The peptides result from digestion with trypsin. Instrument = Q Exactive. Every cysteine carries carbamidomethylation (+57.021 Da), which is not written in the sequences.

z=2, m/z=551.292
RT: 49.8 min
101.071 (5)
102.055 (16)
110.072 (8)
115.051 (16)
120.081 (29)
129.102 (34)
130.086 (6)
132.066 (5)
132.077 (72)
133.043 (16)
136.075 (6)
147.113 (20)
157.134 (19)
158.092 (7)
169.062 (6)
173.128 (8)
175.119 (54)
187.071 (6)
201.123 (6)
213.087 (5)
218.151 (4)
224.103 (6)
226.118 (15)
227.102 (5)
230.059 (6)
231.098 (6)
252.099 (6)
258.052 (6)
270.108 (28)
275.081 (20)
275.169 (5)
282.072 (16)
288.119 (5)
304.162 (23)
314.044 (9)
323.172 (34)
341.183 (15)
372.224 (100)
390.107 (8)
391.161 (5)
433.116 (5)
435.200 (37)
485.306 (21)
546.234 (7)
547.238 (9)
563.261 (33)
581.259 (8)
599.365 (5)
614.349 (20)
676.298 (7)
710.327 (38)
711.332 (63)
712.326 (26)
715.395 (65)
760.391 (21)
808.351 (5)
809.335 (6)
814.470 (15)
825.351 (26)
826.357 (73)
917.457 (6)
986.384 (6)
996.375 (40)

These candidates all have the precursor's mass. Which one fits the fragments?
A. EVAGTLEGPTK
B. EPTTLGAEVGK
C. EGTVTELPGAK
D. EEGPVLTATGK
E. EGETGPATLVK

Answer: C (EGTVTELPGAK). Count the b and y ions that match: 1 for A, 2 for B, 10 for C, 1 for D and 2 for E.

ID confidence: 99%
Explained peaks: 102.055 is a1+, 129.102 is y1-H2O+, 130.086 is y1-NH3+, 147.113 is y1+, 169.062 is b2-H2O+, 187.071 is b2+, 201.123 is y2-NH3+, 218.151 is y2+, 226.118 is int. PGA, 270.108 is b3-H2O+, 275.169 is y3+, 288.119 is b3+, 372.224 is y4+, 485.306 is y5+, 614.349 is y6+, 715.395 is y7+, 814.470 is y8+
Probable second peptide in the scan: NCDFQMER, charge 2, m/z 550.22; its peaks: 175.119 is y1+, 275.081 is b2+, 304.162 is y2+, 390.107 is b3+, 435.200 is y3+, 563.261 is y4+, 710.327 is y5+, 825.351 is y6+